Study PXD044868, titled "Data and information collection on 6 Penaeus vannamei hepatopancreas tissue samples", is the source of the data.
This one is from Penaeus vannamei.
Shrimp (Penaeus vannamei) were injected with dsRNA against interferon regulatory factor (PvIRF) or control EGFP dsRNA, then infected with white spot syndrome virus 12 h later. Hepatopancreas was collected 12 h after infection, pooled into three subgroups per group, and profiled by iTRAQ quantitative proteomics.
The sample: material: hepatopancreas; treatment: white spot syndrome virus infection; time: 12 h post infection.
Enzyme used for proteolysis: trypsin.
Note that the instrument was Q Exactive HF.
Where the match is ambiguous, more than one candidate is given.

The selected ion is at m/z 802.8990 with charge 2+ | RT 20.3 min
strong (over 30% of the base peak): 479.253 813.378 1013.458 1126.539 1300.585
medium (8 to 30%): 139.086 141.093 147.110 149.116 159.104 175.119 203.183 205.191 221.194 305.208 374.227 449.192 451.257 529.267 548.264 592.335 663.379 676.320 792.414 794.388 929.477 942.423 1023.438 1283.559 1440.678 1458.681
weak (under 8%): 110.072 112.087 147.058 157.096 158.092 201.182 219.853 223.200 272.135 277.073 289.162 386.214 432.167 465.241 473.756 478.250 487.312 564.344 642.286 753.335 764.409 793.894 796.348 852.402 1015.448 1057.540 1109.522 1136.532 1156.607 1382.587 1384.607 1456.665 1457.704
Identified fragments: 110.072: imm. H; 112.087: imm. R-NH3; 158.092: y1-NH3; 175.119: y1; 272.135: y2-NH3; 289.162: y2; 432.167: y3-NH3; 449.192: y3; 451.257: a1; 465.241: b5++; 479.253: b1; 529.267: b6++; 548.264: y4; 564.344: a2; 592.335: b2; 663.379: b3; 676.320: y5; 792.414: b4; 793.894: precursor-H2O++; 794.388: precursor-NH3++; 796.348: y6-NH3; 813.378: y6; 929.477: b5; 942.423: y7; 1013.458: y8; 1057.540: b6; 1109.522: y9-NH3; 1126.539: y9; 1156.607: b7
Proposed peptide: [+304.2054]-C[+71.0371]IAEHQVC[+57.0215]NR
How sure: fairly high
Not ruled out: n/a
Error: -2.0 ppm
Share of listed intensity explained: 48%
Bond coverage: 9 of 9
Stretches of unproven order: none